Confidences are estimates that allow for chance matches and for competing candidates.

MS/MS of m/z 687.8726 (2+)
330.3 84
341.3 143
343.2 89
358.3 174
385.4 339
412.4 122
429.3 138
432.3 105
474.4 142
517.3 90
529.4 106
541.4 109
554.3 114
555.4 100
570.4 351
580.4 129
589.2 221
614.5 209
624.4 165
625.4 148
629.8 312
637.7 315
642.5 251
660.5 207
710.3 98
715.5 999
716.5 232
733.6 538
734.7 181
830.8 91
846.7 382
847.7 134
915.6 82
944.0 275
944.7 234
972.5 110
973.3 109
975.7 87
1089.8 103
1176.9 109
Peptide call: TPSNELYK[Carbamidomethyl]PLR
Estimated confidence: good
Alternatives: none close
PTMs: carbamidomethylation on K8; Precursor mass error: +0.2 ppm; Share of listed intensity explained: 44%; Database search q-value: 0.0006
Fragment ions:
330.3 84 none
341.3 143 none
343.2 89 none
358.3 174 none
385.4 339 y3
412.4 122 none
429.3 138 none
432.3 105 none
474.4 142 none
517.3 90 none
529.4 106 b5
541.4 109 none
554.3 114 none
555.4 100 none
570.4 351 y4
580.4 129 none
589.2 221 y9^2+
614.5 209 a6
624.4 165 b6-H2O
625.4 148 none
629.8 312 none
637.7 315 y10^2+
642.5 251 b6
660.5 207 none
710.3 98 none
715.5 999 none
716.5 232 none
733.6 538 y5
734.7 181 y5 iso1
830.8 91 none
846.7 382 y6
847.7 134 y6 iso1
915.6 82 none
944.0 275 none
944.7 234 none
972.5 110 none
973.3 109 none
975.7 87 y7
1089.8 103 y8
1176.9 109 y9

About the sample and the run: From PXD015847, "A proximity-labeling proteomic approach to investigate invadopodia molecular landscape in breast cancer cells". This one is from Homo sapiens. BioID proximity biotinylation was used to map the in-cell neighbours of the invadopodia protein Tks5 in MDA-MB-231 breast cancer cells seeded on gelatin. Biotinylated proteins captured from cells expressing full-length Tks5-BirA*, PX-domain-deleted Tks5-BirA* (short form, not localized to invadopodia) or BirA* alone were compared by label-free quantification, with biological duplicates each injected three times. Sample conditions: strain: MDA-MB-231; material: cells; extract: avidin pulldown of biotinylated proteins. The digest was prepared with trypsin. The instrument used was LTQ Orbitrap Velos. Low-resolution MS/MS; allow 0.5 m/z on fragment masses.